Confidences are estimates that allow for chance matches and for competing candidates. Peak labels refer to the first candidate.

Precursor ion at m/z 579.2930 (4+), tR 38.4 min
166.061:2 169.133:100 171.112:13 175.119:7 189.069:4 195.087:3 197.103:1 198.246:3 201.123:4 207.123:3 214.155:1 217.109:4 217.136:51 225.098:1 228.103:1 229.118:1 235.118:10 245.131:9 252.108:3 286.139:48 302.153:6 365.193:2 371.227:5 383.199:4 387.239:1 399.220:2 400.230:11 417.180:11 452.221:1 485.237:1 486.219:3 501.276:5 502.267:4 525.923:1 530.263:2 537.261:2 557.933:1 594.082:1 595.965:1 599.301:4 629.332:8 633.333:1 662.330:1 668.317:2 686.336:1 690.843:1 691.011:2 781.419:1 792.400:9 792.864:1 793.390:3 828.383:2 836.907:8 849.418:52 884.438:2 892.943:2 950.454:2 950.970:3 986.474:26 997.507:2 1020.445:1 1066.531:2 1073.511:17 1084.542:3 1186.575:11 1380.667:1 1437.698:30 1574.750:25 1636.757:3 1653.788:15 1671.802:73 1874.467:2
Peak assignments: int(GL) = 171.112; y1 = 175.119; int(MG) = 189.069; int(HG) = 195.087; int(SH-CO) = 197.103; int(LS) = 201.123; int(PH-CO) = 207.123; a2 = 217.136; int(SH) = 225.098; int(LD) = 229.118; int(PH) = 235.118; b2 = 245.131; int(HGG) = 252.108; int(GLD) = 286.139; b3 = 302.153; int(GGHL) = 365.193; y3-NH3 = 383.199; int(GLDL) = 399.220; y3 = 400.230; int(MGLD) = 417.180; int(PHGGH) = 486.219; y4 = 501.276; a5 = 502.267; b5 = 530.263; y9++ = 537.261; y15+++ = 557.933; int(PHGGHL) = 599.301; y5 = 629.332; y11++ = 662.330; y12++ = 690.843; y6 = 792.400; y7 = 849.418; y16-NH3++ = 884.438; y16++ = 892.943; y17++ = 950.454; y8 = 986.474; y9 = 1073.511; y10 = 1186.575; y12 = 1380.667; y13 = 1437.698; y14 = 1574.750; y15-H2O = 1653.788; y15 = 1671.802
Assignment: LMGLDLPHGGHLSHGYQTPQR
Reliability: firm
Other contenders: none in contention
PTMs: none
Molecular formula: C101H156N32O29S
Bond coverage: 18 of 20
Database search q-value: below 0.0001

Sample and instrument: The sample was taken from Sordaria macrospora. Experimental condition: strain: R19027 (wild type); genotype: wild type; genome: PRJNA391581; material: mycelium; time: 7 days; medium: BMM liquid medium; method: trypsin digestion, pH 8. Digest: trypsin.